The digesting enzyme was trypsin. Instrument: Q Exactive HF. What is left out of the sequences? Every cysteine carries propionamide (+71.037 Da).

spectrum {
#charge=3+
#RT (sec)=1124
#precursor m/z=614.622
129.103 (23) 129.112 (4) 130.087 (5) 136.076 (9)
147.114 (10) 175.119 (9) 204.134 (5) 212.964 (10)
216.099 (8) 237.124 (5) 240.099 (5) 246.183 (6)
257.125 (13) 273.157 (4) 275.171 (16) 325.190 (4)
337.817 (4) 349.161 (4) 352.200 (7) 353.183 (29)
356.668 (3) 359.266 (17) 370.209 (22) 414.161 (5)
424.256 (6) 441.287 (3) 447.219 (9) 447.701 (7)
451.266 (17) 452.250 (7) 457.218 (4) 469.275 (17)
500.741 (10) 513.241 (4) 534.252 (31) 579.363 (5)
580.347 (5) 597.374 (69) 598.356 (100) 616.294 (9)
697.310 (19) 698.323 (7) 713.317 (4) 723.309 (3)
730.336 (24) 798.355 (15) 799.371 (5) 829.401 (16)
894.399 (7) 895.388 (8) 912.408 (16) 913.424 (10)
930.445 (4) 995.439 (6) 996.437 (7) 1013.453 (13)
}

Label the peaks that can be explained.
147.114 y1; 204.134 y2; 275.171 y3; 447.219 y5; 534.252 y6; 697.310 y7; 349.161 y7^2+; 798.355 y8; 912.408 y9; 1013.453 y10; 616.294 b6; 730.336 b7; 829.401 b8; 930.445 b9; 698.323 b13^2+; 129.103 y1-18; 130.087 y1-17; 894.399 y9-18; 447.701 y9-18^2+; 995.439 y10-18; 713.317 b7-17; 356.668 b7-18^2+; 913.424 b9-17; 457.218 b9-17^2+; 414.161 int PSDN; 136.076 imm. Y; 996.437 y10-18 M+1

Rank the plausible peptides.
1) KTSPSDNVTNTYSGDAGK: 0.99

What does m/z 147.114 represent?
It is y1 at m/z 147.114: the last residue (K), charge 1+.

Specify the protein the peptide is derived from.
Rab3 GTPase-activating protein catalytic subunit (RAB3GAP1, A0A3Q1MFP2), residues 535 to 552.

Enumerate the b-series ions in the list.
b6, b7, b8, b9 and b13.